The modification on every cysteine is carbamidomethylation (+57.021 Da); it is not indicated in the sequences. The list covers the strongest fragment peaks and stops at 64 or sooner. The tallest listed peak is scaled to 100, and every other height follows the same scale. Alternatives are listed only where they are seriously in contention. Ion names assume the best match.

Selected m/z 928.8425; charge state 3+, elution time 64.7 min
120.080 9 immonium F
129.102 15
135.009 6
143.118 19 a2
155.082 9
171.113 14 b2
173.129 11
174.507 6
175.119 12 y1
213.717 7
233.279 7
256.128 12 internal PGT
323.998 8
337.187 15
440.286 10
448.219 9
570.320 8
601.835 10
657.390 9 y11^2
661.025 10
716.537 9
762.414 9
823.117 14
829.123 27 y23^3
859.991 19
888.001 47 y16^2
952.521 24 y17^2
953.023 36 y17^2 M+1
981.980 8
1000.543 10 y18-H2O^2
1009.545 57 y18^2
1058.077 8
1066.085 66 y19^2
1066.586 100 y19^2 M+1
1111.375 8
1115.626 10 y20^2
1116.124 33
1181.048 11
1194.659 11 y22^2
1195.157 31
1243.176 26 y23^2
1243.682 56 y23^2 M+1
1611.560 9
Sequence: AVEPGTVLNEGGTVFTVSLTRPVWVR (0.90)
Modifications: none; Molecular formula: C126H202N34O37; Monoisotopic mass: 2783.4970 Da; Mass error: +3.1 ppm; Bond coverage: 10 of 25; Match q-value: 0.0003; Species: Escherichia coli; Observed mass: 2783.506 Da; Residues whose order the peaks leave open: A1-V2, G5-T6, G11-F15, T16-V25

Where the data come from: Organism(s): Escherichia coli. Sample conditions: material: Fanconi anaemia monoubiquitin ligase complex; extract: SCX fractionation; fraction: SCX 25 to 28. Digestion enzyme: trypsin. MS/MS acquired on Q Exactive.